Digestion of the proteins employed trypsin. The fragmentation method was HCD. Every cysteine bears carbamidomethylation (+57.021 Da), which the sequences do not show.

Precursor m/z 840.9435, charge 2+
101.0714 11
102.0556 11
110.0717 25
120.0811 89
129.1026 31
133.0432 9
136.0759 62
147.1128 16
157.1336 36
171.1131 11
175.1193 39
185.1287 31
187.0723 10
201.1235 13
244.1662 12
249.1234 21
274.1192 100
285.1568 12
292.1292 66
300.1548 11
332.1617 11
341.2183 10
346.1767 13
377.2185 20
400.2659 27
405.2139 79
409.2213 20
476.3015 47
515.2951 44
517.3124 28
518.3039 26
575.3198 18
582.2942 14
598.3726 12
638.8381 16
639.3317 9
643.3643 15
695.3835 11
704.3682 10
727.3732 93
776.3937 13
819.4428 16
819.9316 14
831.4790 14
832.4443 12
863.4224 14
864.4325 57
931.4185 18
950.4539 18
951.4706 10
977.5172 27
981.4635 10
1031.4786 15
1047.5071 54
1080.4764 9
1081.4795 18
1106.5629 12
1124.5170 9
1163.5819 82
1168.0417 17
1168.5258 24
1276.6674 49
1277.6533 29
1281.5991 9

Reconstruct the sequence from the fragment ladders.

In neutral form, the 2+ precursor at m/z 840.9435 has a mass of 1679.872 Da.

Start at 19.018 (water plus a proton) and follow the y series from the C-terminus:
y1 147.1128: +128.0950 = K
y2 244.1662: +97.0534 = P
y3 400.2659: +156.0997 = R
y4 515.2951: +115.0292 = D
y6 727.3732: +212.0781 = a mass that would fit D + P
y7 864.4325: +137.0593 = H
y8 977.5172: +113.0847 = L/I
y9 1106.5629: +129.0457 = E
y10 1163.5819: +57.0190 = G
y11 1276.6674: +113.0855 = L/I
Spacing between the final y ion and MH+: 404.21 = a gap, not read here

Reading from the N-terminal end, the b series starts at a proton (1.007):
b2 292.1292: +291.1219 = a mass that would fit Q + Y
b3 405.2139: +113.0847 = L/I
b4 518.3039: +113.0900 = L/I
b5 575.3198: +57.0159 = G
b6 704.3682: +129.0484 = E
b(n) 1281.5991: +577.2309 = a gap, not read here
Remaining mass between the last b ion and MH+ - H2O: 381.27 = a gap, not read here

These steps get as far as {291.1219}LLGELH{212.0781}DRPK, leaving the gaps open. L = Leu or Ile.

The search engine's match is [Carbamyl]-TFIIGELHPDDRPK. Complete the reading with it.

291.1219 = [Carbamyl]-TF (calculated 291.122)
212.0781 = PD (calculated 212.080)
Total: 1679.863 Da calculated, 1679.872 Da from the precursor.

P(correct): 0.99
Marked peaks: 274.1192: b2-H2O, 727.3732: y6, 120.0811: imm(F), 1163.5819: y10, 405.2139: b3, 292.1292: b2, 864.4325: y7, 1276.6674: y11, 515.2951: y4, 129.1026: y1-H2O, 400.2659: y3, 977.5172: y8, 518.3039: b4, 110.0717: imm(H), 377.2185: a3, 575.3198: b5, 147.1128: y1, 638.8381: y11 2+, 582.2942: y10 2+, 244.1662: y2, 1106.5629: y9, 300.1548: internal IGE, 171.1131: internal IG, 102.0556: imm(E), 695.3835: y12 2+, 187.0723: internal GE, 704.3682: b6, 1281.5991: b11